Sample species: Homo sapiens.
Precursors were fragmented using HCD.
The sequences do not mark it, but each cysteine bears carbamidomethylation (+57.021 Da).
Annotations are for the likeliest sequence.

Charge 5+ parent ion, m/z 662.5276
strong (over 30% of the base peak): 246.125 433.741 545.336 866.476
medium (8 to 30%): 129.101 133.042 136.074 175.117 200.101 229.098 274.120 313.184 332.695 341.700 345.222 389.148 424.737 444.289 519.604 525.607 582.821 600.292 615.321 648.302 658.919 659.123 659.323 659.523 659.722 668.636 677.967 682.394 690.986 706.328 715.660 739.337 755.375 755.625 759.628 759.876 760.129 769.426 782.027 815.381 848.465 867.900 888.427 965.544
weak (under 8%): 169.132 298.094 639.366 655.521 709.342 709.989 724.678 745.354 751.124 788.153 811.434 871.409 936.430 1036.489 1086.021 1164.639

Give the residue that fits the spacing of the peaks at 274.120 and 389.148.
The peaks are 115.028 apart, matching aspartate (D) with residue mass 115.027.

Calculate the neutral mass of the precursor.
3307.602 Da, obtained as 5 × (m/z − 1.00728).

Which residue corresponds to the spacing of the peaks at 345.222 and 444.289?
The interval measures 99.067 and matches valine (V), residue mass 99.068.

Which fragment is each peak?
246.125,a2
866.476,y8
545.336,y5
433.741,y8^2
444.289,y4
133.042,a1
659.323,parent-NH3^5+i
659.523,parent-NH3^5+2i
341.700,y6^2
424.737,y8-H2O^2
659.123,parent-NH3^5
274.120,b2
782.027,b19^3
200.101,int(AQ)
582.821,y11^2
848.465,y8-H2O
682.394,y6
175.117,y1
345.222,y3
769.426,y7
525.607,y14^3
715.660,b17^3
659.722,parent-NH3^5+3i
867.900,b14^2
332.695,y6-H2O^2
313.184,int(LAQ)
888.427,b7
739.337,b18^3
389.148,b3
677.967,b16^3
136.074,imm(Y)
965.544,y9
600.292,b10^2
658.919,parent-H2O^5
1164.639,y11
871.409,b7-NH3
639.366,y12^2
298.094,int(CH)

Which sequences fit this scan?
CLDNTRKPVDEYKDCHLAQVPSHTVVAR - 0.99

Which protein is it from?
Serotransferrin (TF, P02787), residues 246 to 273.